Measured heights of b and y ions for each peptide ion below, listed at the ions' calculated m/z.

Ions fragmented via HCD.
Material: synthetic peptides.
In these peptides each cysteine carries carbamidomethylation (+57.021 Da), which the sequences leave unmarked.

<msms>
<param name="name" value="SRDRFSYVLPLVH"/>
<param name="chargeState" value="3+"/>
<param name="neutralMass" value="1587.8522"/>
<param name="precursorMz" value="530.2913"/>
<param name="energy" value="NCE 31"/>
<x>156.077 255.145 258.138 359.167 456.720 465.282 506.254 562.796 578.366 611.322 667.864 717.399 1124.585</x>
<intensity>100 13 2 3 2 5 8 31 1 21 89 68 2</intensity>
<ion>"y1" "y2" "b4++" "b3" "b7++" "y4" "b8++" "b9++" "y5" "b10++" "b11++" "b12++" "b9"</ion>
</msms>

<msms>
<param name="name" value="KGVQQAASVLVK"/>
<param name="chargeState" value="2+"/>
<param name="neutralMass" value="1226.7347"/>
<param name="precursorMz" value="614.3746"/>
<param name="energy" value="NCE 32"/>
<x>147.113 186.124 246.181 285.192 359.265 385.711 413.251 435.246 458.334 491.788 541.309 545.366 612.346 616.403 683.383 687.440 770.416 815.499 869.484 943.557 982.568 1042.625 1081.636 1099.647</x>
<intensity>72 6 56 16 27 10 5 8 3 7 4 9 9 12 11 19 35 25 100 18 89 6 32 28</intensity>
<ion>"y1" "b2" "y2" "b3" "y3" "b8++" "b4" "b9++" "y4" "b10++" "b5" "y5" "b6" "y6" "b7" "y7" "b8" "y8" "b9" "y9" "b10" "y10" "b11" "y11"</ion>
</msms>

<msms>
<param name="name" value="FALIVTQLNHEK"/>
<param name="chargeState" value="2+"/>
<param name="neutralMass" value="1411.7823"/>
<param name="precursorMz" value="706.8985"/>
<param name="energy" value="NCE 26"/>
<x>147.113 219.113 276.155 332.197 413.214 435.227 445.281 484.762 527.257 541.304 544.349 597.846 633.364 640.341 645.397 768.400 773.456 869.448 886.540 968.516 1000.583 1081.600 1137.641 1194.684 1265.721 1266.684</x>
<intensity>7 44 7 85 9 2 33 7 17 26 13 61 17 15 4 15 3 73 3 100 1 37 4 11 1 4</intensity>
<ion>"y1" "b2" "y2" "b3" "y3" "y7++" "b4" "y8++" "y4" "y9++" "b5" "y10++" "y11++" "y5" "b6" "y6" "b7" "y7" "b8" "y8" "b9" "y9" "b10" "y10" "y11" "b11"</ion>
</msms>

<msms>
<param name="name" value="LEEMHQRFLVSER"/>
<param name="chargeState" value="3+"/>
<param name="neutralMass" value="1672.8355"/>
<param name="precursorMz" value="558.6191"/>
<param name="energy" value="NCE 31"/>
<x>175.119 243.134 372.177 453.761 462.721 490.262 517.791 536.256 586.320 592.798 603.346 640.276 651.840 716.362 750.414 780.883</x>
<intensity>9 19 7 7 4 6 19 2 27 3 3 1 28 100 4 64</intensity>
<ion>"y1" "b2" "b3" "y7++" "b7++" "y4" "y8++" "b8++" "y9++" "b9++" "y5" "b5" "y10++" "y11++" "y6" "y12++"</ion>
</msms>

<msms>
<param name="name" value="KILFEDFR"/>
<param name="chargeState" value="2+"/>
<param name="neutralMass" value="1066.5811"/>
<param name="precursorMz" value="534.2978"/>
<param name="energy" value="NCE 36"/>
<x>175.119 242.186 322.187 355.270 437.214 566.257 713.325 746.408 826.409 939.493</x>
<intensity>10 6 100 3 7 7 31 3 87 29</intensity>
<ion>"y1" "b2" "y2" "b3" "y3" "y4" "y5" "b6" "y6" "y7"</ion>
</msms>

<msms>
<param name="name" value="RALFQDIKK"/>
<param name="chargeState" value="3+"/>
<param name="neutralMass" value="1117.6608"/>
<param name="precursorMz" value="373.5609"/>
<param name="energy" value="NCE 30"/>
<x>147.113 194.650 228.146 252.163 275.208 341.230 388.292 488.298 503.319 616.357 631.377 731.383 778.446 844.468</x>
<intensity>8 7 19 2 19 100 11 33 18 3 7 11 1 1</intensity>
<ion>"y1" "y3++" "b2" "y4++" "y2" "b3" "y3" "b4" "y4" "b5" "y5" "b6" "y6" "b7"</ion>
</msms>

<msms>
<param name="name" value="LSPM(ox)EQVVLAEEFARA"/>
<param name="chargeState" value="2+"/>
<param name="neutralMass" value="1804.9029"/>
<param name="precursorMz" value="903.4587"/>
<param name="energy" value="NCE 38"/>
<x>201.123 246.156 298.176 317.193 445.212 464.262 593.304 702.313 722.347 793.384 801.381 803.401 906.468 1005.536 1104.605 1232.663 1361.706 1508.741</x>
<intensity>3 10 1 10 3 33 32 1 30 62 1 4 83 100 57 35 43 2</intensity>
<ion>"b2" "y2" "b3" "y3" "b4" "y4" "y5" "b6" "y6" "y7" "b7" "y14++" "y8" "y9" "y10" "y11" "y12" "y13"</ion>
</msms>

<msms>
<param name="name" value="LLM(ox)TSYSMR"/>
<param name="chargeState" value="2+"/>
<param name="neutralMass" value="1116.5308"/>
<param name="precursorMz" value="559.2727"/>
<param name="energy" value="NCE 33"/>
<x>175.119 227.175 306.159 374.211 393.191 446.189 502.731 556.255 643.287 744.334 891.370 1004.454</x>
<intensity>12 31 4 7 14 6 5 21 46 100 74 8</intensity>
<ion>"y1" "b2" "y2" "b3" "y3" "y7++" "y8++" "y4" "y5" "y6" "y7" "y8"</ion>
</msms>

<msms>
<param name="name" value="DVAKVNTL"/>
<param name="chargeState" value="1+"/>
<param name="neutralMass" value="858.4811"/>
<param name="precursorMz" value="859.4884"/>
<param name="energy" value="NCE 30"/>
<x>132.102 215.103 233.150 286.140 347.193 414.235 513.303 574.356 627.346 645.393 728.394 744.461</x>
<intensity>1 24 3 22 2 33 100 24 23 16 10 4</intensity>
<ion>"y1" "b2" "y2" "b3" "y3" "b4" "b5" "y5" "b6" "y6" "b7" "y7"</ion>
</msms>

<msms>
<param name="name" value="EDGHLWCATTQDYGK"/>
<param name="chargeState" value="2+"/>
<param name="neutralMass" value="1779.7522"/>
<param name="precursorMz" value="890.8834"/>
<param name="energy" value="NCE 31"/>
<x>147.113 204.134 367.198 439.157 482.225 552.241 610.283 711.331 738.321 740.338 768.849 812.378 826.362 883.416 898.351 969.388 1043.446 1070.436 1229.526 1342.610 1414.569</x>
<intensity>14 63 59 77 37 73 13 32 29 12 15 24 6 31 10 16 56 8 100 39 10</intensity>
<ion>"y1" "y2" "y3" "b4" "y4" "b5" "y5" "y6" "b6" "y12++" "y13++" "y7" "y14++" "y8" "b7" "b8" "y9" "b9" "y10" "y11" "b12"</ion>
</msms>